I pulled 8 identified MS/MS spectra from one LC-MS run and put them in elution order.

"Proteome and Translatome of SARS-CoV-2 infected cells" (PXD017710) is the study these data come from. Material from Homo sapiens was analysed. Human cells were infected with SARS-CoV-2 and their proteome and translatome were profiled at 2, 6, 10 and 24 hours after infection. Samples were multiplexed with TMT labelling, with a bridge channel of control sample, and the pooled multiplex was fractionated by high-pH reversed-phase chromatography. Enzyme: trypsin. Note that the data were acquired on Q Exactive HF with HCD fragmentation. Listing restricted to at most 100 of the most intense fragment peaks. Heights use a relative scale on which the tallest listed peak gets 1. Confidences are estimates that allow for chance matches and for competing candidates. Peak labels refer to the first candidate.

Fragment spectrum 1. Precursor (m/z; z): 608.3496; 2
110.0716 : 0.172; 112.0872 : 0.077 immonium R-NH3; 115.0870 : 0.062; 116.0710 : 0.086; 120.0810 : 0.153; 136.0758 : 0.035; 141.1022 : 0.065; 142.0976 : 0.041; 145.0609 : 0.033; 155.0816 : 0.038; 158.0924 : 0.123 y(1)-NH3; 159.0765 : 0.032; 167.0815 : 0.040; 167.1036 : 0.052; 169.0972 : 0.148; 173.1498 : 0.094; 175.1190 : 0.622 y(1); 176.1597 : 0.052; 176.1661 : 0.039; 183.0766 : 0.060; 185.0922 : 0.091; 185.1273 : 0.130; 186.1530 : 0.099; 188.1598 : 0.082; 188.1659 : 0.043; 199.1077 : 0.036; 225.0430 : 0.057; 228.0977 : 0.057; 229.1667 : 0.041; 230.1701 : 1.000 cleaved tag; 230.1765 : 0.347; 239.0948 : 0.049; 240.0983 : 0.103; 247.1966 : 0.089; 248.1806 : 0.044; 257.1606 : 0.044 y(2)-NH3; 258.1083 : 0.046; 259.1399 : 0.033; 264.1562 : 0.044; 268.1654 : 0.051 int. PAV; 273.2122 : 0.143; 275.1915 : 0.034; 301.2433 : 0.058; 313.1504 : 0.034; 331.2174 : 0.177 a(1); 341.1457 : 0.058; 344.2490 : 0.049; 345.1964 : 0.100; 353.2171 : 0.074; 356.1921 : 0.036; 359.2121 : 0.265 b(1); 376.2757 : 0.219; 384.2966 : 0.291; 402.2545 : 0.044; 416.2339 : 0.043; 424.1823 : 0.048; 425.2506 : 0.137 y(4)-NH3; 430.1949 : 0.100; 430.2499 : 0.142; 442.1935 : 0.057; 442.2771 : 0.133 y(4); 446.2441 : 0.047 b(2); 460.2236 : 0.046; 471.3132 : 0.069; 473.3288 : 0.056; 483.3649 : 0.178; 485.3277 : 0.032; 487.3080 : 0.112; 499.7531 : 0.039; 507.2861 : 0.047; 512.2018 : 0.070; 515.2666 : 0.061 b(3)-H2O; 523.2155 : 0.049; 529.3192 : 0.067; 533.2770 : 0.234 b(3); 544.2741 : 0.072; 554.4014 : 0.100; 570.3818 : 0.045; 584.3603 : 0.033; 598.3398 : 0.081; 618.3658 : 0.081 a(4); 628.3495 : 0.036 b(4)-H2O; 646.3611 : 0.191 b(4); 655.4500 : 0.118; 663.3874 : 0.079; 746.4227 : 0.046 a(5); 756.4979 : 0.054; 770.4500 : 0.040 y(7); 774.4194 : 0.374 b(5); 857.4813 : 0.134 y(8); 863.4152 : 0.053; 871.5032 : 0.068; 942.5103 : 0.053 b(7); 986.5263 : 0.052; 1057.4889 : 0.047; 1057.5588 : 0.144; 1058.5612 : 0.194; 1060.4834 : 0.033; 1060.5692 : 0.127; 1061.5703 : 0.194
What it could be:
1. (tmt)-ESSLQPAVR (prob. 99%)
Share of listed intensity explained: 38%
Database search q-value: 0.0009

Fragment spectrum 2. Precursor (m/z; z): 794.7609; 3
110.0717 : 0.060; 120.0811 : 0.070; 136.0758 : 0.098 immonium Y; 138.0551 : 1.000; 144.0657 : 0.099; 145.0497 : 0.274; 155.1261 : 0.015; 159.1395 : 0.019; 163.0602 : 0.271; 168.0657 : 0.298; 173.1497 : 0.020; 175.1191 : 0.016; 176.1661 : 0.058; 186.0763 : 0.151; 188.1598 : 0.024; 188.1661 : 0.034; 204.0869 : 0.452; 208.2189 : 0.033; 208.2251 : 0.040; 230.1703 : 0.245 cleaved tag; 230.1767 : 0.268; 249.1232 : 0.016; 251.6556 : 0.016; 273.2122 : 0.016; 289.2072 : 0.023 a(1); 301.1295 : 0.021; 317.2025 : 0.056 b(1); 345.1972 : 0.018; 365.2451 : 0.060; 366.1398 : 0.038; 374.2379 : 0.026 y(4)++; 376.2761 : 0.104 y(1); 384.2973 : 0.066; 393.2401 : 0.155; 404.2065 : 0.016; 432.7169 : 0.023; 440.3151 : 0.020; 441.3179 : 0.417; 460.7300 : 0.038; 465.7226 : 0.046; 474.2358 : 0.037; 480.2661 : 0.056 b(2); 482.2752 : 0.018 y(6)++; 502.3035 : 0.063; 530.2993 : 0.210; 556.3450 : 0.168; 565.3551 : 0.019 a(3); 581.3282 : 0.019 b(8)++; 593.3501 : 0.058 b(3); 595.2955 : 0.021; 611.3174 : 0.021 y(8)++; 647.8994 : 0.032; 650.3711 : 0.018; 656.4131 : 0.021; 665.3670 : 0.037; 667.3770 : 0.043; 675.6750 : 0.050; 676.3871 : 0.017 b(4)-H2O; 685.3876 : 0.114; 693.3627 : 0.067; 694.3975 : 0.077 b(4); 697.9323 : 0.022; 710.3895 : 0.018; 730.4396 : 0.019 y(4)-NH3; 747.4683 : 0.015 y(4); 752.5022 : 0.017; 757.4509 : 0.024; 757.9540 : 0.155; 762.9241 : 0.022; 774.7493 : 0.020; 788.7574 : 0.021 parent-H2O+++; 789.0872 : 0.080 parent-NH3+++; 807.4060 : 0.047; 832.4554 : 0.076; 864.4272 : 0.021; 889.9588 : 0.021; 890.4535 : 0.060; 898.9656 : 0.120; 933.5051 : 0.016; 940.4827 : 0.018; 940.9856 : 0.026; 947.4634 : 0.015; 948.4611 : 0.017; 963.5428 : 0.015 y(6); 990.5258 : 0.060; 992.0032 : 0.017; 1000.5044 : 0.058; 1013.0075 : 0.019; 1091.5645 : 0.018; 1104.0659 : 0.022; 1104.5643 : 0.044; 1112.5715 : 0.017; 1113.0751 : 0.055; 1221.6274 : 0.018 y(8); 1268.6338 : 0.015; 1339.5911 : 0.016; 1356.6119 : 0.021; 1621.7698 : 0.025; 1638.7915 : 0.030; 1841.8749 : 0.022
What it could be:
1. (tmt)-SYLTPVRDEESESQRK(tmt) (prob. 90%)
Share of listed intensity explained: 14%
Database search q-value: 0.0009

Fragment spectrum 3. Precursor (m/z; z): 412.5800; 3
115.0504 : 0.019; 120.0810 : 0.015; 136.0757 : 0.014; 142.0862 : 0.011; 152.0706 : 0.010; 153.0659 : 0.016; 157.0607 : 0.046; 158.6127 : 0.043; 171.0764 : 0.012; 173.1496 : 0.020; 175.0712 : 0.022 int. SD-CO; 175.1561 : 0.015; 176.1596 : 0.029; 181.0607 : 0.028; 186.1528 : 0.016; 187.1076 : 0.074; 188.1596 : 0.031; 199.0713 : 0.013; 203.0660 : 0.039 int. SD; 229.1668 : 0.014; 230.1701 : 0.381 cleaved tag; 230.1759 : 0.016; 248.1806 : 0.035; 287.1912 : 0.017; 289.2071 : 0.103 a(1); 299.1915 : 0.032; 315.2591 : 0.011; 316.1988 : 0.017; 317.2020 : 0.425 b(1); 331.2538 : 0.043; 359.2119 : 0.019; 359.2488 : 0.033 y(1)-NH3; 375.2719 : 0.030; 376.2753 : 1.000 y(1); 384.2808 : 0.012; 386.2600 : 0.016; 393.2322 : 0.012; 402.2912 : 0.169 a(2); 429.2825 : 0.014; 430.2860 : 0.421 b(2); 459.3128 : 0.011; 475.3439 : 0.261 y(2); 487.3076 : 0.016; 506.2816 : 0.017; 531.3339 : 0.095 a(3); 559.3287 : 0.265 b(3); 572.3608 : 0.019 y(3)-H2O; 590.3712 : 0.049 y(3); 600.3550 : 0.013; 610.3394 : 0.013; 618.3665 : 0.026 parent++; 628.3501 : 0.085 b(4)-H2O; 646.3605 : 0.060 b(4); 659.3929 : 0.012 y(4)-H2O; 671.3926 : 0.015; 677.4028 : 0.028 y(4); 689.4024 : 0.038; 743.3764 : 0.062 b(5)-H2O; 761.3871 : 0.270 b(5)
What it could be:
1. (tmt)-SLESDVK(tmt) (prob. 99%)
Share of listed intensity explained: 82%
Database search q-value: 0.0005

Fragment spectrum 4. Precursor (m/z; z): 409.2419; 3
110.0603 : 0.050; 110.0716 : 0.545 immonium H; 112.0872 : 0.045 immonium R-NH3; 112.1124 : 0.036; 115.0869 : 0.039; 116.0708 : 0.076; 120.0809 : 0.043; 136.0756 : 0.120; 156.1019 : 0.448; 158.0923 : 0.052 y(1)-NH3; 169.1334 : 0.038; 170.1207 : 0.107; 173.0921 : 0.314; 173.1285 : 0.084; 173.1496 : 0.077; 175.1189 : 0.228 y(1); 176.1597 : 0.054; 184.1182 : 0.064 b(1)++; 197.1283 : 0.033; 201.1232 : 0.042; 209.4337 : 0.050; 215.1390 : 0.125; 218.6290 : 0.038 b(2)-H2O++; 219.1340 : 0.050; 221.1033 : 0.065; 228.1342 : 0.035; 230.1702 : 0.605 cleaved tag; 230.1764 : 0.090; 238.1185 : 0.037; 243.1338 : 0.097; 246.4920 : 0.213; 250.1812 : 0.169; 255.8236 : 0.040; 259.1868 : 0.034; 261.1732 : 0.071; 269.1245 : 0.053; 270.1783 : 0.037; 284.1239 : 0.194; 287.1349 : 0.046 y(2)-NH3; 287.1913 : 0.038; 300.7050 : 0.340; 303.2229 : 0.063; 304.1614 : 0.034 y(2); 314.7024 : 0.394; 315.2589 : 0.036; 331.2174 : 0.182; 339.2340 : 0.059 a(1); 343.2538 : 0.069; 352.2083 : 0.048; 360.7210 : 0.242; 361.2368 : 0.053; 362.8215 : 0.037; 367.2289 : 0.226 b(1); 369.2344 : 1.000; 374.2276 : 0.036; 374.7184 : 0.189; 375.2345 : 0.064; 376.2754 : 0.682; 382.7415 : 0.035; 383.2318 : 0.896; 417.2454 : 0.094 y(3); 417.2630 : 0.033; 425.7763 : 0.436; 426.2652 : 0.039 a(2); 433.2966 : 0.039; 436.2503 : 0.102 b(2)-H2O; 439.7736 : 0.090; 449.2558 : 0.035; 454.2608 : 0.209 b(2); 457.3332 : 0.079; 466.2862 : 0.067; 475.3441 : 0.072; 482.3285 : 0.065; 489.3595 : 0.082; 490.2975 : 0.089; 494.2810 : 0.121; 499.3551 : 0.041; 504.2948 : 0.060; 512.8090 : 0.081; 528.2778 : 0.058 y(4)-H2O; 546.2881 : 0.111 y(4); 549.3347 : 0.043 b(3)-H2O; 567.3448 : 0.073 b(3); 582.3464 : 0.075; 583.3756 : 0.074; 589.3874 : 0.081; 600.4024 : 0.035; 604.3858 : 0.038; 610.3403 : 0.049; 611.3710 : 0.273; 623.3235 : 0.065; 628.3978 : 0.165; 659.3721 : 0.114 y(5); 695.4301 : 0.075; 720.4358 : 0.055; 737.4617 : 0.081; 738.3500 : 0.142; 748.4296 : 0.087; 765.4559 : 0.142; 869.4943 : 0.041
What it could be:
1. (tmt)-HSLLELER (prob. 99%)
Share of listed intensity explained: 21%
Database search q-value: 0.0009

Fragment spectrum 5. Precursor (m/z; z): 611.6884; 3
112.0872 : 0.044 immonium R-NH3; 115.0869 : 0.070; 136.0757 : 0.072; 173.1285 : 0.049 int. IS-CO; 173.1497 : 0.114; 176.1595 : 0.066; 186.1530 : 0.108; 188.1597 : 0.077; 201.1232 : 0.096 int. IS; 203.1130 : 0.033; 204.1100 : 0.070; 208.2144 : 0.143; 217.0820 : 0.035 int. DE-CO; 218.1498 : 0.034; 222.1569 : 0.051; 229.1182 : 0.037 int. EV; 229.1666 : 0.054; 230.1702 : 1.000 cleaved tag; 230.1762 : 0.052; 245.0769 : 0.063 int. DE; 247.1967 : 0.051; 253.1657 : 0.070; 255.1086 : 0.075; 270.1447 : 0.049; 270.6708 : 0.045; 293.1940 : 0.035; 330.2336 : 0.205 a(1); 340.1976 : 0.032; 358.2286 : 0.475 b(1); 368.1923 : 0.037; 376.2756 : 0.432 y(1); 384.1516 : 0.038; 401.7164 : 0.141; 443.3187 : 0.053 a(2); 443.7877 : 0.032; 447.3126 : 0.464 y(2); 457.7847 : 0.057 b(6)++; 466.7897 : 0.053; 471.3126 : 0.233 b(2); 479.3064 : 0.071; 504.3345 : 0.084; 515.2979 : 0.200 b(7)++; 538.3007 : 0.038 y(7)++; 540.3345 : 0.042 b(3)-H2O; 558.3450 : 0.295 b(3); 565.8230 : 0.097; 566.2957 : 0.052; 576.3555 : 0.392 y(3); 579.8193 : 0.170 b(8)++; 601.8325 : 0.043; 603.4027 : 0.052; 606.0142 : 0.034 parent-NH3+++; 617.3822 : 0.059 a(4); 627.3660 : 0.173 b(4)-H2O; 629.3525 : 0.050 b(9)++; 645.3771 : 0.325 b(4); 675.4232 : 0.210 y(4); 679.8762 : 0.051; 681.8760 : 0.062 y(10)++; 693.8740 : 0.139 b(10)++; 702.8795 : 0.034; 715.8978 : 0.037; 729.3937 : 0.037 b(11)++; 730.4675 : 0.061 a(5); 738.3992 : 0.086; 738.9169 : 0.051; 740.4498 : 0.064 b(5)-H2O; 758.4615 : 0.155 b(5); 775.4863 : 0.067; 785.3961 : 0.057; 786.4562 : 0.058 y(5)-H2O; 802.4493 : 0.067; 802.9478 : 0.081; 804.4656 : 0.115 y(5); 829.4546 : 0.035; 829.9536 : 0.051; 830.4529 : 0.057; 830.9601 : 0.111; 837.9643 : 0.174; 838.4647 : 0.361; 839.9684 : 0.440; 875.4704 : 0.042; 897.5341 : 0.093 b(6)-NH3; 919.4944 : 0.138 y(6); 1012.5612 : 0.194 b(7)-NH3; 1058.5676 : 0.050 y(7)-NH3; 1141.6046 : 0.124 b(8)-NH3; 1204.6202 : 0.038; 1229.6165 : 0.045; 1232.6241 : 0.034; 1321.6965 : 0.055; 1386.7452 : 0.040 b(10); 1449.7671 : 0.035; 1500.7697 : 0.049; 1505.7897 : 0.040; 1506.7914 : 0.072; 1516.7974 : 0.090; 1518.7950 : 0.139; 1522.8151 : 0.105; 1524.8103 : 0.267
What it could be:
1. (tmt)-QISSLRDEVEAK(tmt) (prob. 99%)
Share of listed intensity explained: 58%
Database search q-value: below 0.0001

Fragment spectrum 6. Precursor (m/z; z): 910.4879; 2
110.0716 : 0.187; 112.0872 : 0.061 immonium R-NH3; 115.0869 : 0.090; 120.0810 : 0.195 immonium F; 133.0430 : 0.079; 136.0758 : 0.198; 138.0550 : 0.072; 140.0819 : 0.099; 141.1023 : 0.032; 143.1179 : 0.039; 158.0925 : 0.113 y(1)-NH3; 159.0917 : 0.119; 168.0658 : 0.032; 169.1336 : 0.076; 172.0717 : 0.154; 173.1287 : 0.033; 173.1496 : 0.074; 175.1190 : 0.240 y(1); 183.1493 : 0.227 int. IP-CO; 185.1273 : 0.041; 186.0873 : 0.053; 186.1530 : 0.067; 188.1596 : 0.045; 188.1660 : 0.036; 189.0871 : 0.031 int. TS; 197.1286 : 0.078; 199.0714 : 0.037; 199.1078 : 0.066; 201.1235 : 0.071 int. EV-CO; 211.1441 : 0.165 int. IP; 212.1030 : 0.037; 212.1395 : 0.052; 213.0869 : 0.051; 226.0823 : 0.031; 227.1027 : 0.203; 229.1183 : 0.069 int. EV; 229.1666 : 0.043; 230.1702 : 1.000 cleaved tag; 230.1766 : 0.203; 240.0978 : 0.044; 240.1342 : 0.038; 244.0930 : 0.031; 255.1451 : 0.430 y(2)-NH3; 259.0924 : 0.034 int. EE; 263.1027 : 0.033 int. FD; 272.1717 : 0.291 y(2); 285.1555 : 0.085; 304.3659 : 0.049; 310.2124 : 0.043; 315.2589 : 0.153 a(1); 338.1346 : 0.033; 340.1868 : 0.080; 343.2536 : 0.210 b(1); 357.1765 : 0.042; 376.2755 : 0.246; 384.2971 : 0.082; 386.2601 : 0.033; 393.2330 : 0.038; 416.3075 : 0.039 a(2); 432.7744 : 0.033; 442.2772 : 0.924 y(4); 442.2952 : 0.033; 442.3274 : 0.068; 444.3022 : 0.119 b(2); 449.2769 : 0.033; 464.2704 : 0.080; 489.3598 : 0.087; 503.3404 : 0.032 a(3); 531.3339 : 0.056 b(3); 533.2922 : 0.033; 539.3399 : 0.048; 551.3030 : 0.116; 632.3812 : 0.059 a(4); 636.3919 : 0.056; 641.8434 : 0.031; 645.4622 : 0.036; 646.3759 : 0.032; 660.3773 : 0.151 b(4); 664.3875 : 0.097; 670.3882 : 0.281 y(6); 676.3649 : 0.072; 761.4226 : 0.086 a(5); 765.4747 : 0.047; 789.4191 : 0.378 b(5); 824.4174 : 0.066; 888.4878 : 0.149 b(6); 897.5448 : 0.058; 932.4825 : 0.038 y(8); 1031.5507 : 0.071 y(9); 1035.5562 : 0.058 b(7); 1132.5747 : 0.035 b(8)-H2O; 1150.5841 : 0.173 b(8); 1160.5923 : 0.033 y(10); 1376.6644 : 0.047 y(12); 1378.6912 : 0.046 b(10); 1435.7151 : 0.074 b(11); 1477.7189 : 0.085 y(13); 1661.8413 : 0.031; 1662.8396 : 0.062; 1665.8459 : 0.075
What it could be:
1. (tmt)-LTSEEVFDLDGIPR (prob. 99%)
Share of listed intensity explained: 59%
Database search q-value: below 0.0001

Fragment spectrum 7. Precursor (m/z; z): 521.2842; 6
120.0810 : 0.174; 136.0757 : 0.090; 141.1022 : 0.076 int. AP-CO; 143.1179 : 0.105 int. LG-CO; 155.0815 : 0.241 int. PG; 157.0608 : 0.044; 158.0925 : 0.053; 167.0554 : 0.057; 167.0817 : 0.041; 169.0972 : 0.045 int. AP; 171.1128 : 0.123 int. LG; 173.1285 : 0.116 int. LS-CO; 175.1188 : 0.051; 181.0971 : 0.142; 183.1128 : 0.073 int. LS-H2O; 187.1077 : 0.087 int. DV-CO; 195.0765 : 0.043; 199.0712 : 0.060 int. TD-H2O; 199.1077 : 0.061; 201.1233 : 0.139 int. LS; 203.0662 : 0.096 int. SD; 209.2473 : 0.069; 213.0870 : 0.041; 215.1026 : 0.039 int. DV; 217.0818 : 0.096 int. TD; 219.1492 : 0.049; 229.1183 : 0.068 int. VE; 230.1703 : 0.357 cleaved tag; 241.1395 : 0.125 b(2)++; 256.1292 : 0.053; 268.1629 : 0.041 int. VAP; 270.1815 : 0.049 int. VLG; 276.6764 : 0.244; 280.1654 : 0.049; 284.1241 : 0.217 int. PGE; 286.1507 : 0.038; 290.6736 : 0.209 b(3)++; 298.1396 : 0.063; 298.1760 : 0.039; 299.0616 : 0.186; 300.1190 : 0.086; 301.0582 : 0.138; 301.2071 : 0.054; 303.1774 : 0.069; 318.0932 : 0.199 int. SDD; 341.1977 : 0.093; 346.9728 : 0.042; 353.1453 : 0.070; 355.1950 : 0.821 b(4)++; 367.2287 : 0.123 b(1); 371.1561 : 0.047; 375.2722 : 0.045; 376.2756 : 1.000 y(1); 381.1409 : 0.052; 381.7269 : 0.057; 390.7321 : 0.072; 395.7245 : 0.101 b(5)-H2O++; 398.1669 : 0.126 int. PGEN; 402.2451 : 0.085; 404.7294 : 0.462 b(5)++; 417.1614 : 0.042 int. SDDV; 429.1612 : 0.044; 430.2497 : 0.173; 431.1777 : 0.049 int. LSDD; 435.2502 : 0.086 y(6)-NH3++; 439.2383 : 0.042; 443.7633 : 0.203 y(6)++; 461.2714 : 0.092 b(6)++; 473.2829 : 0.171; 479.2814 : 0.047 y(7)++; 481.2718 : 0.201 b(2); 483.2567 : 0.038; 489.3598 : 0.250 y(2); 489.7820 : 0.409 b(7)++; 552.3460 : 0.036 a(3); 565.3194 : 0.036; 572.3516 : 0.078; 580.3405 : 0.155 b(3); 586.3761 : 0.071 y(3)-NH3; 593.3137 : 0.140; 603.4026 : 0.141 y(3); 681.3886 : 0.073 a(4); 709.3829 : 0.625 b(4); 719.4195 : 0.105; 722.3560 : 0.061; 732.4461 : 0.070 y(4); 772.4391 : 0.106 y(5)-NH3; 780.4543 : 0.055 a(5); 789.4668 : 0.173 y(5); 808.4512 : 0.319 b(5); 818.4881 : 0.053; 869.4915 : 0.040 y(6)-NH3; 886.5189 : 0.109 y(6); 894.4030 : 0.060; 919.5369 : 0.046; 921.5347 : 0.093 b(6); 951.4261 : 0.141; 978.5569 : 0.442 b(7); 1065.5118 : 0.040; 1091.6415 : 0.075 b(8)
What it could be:
1. (tmt)-HNVEVLGILSDDVETDTVAPGENLK(tmt) (prob. 99%)
Share of listed intensity explained: 71%
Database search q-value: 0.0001

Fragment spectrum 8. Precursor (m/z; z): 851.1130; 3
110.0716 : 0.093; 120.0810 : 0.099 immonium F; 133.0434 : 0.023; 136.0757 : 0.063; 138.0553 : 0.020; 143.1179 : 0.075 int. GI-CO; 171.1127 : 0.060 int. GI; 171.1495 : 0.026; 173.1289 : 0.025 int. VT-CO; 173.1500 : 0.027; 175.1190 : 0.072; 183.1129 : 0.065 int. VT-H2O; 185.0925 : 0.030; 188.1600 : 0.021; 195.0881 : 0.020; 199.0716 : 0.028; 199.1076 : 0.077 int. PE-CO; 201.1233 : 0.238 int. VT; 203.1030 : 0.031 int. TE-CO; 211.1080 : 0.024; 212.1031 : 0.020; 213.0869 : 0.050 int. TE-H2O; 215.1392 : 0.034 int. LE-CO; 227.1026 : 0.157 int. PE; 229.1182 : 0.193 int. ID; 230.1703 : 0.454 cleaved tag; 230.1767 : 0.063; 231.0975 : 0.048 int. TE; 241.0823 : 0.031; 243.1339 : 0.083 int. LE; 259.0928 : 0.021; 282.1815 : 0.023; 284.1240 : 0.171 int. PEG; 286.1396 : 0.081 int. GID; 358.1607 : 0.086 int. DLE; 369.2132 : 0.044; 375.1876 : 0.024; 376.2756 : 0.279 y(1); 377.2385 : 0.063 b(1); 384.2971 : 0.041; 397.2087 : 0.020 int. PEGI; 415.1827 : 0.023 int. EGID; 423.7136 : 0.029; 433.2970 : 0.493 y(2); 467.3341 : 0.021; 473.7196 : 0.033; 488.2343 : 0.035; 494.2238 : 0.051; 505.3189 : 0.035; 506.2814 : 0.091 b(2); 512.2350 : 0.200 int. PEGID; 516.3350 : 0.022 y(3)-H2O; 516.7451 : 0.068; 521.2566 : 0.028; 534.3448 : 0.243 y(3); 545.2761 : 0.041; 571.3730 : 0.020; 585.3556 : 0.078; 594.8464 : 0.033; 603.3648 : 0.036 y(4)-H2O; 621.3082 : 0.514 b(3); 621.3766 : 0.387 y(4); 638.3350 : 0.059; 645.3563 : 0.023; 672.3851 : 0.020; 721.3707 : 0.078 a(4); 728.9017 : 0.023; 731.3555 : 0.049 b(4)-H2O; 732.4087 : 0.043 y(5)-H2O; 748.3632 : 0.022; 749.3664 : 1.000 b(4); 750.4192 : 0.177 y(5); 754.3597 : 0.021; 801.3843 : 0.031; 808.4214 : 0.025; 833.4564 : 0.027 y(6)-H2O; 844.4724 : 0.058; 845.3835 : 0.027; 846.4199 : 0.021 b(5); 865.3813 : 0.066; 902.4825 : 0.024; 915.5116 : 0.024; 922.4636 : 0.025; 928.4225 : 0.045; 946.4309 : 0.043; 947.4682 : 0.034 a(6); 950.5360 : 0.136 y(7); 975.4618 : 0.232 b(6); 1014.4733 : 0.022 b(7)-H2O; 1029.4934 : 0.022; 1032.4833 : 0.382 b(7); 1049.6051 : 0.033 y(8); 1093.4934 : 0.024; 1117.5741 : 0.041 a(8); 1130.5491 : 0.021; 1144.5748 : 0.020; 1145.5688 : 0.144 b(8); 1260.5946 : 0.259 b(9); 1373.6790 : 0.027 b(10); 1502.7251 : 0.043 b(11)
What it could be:
1. (tmt)-FEDQPEGIDLEVVTESTGK(tmt) (prob. 99%)
Share of listed intensity explained: 80%
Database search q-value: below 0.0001